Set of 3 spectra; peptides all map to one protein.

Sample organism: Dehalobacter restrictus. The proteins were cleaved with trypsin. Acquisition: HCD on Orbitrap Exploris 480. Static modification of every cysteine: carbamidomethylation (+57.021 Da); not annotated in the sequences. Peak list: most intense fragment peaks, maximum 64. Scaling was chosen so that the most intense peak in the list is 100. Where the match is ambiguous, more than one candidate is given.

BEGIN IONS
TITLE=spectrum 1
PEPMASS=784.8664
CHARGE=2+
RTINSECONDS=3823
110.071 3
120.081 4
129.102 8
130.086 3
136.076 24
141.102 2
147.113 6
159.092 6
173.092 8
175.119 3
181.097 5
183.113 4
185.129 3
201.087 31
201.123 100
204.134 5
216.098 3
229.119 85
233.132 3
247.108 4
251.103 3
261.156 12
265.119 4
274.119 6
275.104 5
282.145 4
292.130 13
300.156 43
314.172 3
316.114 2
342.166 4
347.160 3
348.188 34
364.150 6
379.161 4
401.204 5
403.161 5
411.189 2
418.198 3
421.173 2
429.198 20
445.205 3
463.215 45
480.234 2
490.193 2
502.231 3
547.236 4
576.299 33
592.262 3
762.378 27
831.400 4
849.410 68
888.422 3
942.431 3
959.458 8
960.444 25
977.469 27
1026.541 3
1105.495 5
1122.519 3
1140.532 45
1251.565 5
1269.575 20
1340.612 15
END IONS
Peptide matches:
* DLAEYQSWIDSGGK, 99%
Annotation: y(1) at 147.11 | y(2) at 204.13 | y(3) at 261.16 | y(4) at 348.19 | y(5) at 463.22 | y(6) at 576.30 | y(7) at 762.38 | y(8) at 849.41 | y(9) at 977.47 | y(10) at 1140.53 | y(11) at 1269.58 | y(12) at 1340.61 | b(2) at 229.12 | b(3) at 300.16 | b(4) at 429.20 | b(5) at 592.26 | y(1)-H2O at 129.10 | y(1)-NH3 at 130.09 | y(5)-H2O at 445.21 | y(8)-H2O at 831.40 | y(9)-H2O at 959.46 | y(9)-NH3 at 960.44 | y(9)-H2O^2 at 480.23 | y(10)-H2O at 1122.52 | y(11)-H2O at 1251.57 | b(3)-H2O at 282.15 | b(4)-H2O at 411.19 | a(2) at 201.12 | a(4) at 401.20 | int AE-CO at 173.09 | int LA at 185.13 | int AE at 201.09 | int QS at 216.10 | int SW at 274.12 | int YQ at 292.13 | int LAE at 314.17 | int AEY at 364.15 | int YQS at 379.16 | int EYQ-H2O at 403.16 | int EYQ at 421.17 | int SWID at 502.23 | imm. Y at 136.08 | imm. W at 159.09

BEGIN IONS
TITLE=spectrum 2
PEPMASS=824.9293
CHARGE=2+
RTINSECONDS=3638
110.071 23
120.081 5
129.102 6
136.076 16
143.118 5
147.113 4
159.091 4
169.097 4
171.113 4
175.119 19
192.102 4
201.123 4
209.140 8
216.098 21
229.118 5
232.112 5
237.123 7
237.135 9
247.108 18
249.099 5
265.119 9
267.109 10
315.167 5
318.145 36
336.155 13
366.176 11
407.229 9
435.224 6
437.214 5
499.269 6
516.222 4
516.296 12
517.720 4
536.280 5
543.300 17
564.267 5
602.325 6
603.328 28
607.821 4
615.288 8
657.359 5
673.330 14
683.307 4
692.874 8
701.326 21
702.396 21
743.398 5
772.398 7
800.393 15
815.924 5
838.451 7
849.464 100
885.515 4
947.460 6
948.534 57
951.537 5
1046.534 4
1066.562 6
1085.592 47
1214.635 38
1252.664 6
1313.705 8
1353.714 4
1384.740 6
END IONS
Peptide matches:
* YTAVEHVFVSPMLR, 99%
Annotation: y(1) at 175.12 | y(4) at 516.30 | y(5) at 603.33 | y(6) at 702.40 | y(7) at 849.46 | y(8) at 948.53 | y(9) at 1085.59 | y(9)^2 at 543.30 | y(10) at 1214.64 | y(10)^2 at 607.82 | y(11) at 1313.71 | y(11)^2 at 657.36 | y(12) at 1384.74 | y(12)^2 at 692.87 | y(13)^2 at 743.40 | b(2) at 265.12 | b(3) at 336.16 | b(4) at 435.22 | b(5) at 564.27 | b(6) at 701.33 | b(7) at 800.39 | b(8) at 947.46 | b(9) at 1046.53 | y(4)-NH3 at 499.27 | b(2)-H2O at 247.11 | b(3)-H2O at 318.15 | a(2) at 237.12 | a(4) at 407.23 | a(6) at 673.33 | a(7) at 772.40 | prec-H2O^2 at 815.92 | int AV-CO at 143.12 | int AV at 171.11 | int VE-CO at 201.12 | int HV-CO at 209.14 | int VE at 229.12 | int HV at 237.14 | int EH-H2O at 249.10 | int EH at 267.11 | int VEH at 366.18 | int AVEH at 437.21 | imm. H at 110.07 | imm. F at 120.08 | imm. Y at 136.08

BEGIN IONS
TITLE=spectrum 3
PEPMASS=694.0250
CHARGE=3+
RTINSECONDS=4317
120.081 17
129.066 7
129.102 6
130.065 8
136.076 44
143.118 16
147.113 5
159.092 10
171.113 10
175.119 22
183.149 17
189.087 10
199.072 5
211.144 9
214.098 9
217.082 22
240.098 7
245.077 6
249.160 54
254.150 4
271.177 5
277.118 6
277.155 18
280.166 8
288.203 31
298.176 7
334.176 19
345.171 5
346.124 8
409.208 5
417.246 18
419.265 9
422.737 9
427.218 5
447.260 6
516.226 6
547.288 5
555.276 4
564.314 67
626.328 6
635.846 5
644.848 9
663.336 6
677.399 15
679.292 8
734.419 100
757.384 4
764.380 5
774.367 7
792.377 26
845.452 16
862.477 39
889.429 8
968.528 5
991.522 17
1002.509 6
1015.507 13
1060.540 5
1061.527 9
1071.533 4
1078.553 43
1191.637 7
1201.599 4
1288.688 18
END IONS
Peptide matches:
* YIGITDEPLSEQGIFELR, 99%
Annotation: y(1) at 175.12 | y(2) at 288.20 | y(3) at 417.25 | y(4) at 564.31 | y(5) at 677.40 | y(6) at 734.42 | y(7) at 862.48 | y(8) at 991.52 | y(9) at 1078.55 | y(10) at 1191.64 | y(11) at 1288.69 | y(11)^2 at 644.85 | b(2) at 277.16 | b(3) at 334.18 | b(4) at 447.26 | b(6) at 663.34 | b(7) at 792.38 | b(8) at 889.43 | b(9) at 1002.51 | y(2)-NH3 at 271.18 | y(4)-NH3 at 547.29 | y(7)-NH3 at 845.45 | y(7)-H2O^2 at 422.74 | y(9)-H2O at 1060.54 | y(9)-NH3 at 1061.53 | y(11)-H2O^2 at 635.85 | b(7)-H2O at 774.37 | b(10)-H2O at 1071.53 | a(2) at 249.16 | a(4) at 419.27 | a(7) at 764.38 | int IG-CO at 143.12 | int IG at 171.11 | int PL-CO at 183.15 | int TD-CO at 189.09 | int TD-H2O at 199.07 | int PL at 211.14 | int TD at 217.08 | int DE at 245.08 | int FE at 277.12 | int PLS-H2O at 280.17 | int PLS at 298.18 | int TDE at 346.12 | int EPLS at 427.22 | int PLSEQ at 555.28 | imm. F at 120.08 | imm. Y at 136.08

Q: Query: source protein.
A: Histidine phosphatase family protein (GQ588_08415, A0A857DH71).

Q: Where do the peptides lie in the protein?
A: YIGITDEPLSEQGIFELR (21-38), YTAVEHVFVSPMLR (46-59), DLAEYQSWIDSGGK (97-110).

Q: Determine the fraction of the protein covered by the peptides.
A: Of 200 residues, they cover 46 (23%).